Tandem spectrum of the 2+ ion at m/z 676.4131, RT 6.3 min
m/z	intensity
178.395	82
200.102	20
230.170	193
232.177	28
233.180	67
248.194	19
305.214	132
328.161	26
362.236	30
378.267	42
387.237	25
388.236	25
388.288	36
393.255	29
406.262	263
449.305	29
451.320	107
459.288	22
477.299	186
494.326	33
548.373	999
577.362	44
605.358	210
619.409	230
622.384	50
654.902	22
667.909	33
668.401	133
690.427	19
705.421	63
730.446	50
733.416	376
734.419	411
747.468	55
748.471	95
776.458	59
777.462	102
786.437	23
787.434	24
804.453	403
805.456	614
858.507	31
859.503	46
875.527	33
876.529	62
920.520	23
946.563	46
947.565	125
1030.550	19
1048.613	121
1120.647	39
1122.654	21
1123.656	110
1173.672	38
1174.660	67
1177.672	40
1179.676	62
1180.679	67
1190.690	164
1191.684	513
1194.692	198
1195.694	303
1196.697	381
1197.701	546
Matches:
- [+304.2071]-TAQQAPK[+304.2071] (prob. 99%)
Formula: C47[13C]14H104N12[15N]4O17
Explained intensity: 41%
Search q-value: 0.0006
Protein: Large ribosomal subunit protein eL6B (RPL6B, P05739)
Organism: Saccharomyces cerevisiae
Precursor neutral mass: 1350.812 Da
Residues the ladder does not order: none
Interpreted peaks:
m/z 451.320: y1+
m/z 548.373: y2+
m/z 619.409: y3+
m/z 747.468: y4+
m/z 875.527: y5+
m/z 946.563: y6+
m/z 406.262: b1+
m/z 477.299: b2+
m/z 605.358: b3+
m/z 733.416: b4+
m/z 804.453: b5+
m/z 730.446: y4-NH3+
m/z 858.507: y5-NH3+
m/z 459.288: b2-H2O+
m/z 786.437: b5-H2O+
m/z 787.434: b5-NH3+
m/z 378.267: a1+
m/z 449.305: a2+
m/z 577.362: a3+
m/z 705.421: a4+
m/z 776.458: a5+
m/z 328.161: internal AQQ
m/z 305.214: intact tag

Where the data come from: Organism(s): Saccharomyces cerevisiae. The sample: strain: W303; material: cells; genotype: wild type; medium: YEPD (yeast extract, peptone, glucose); method: TMT isobaric labelling. Digestion protease: trypsin. Fragmentation method: HCD.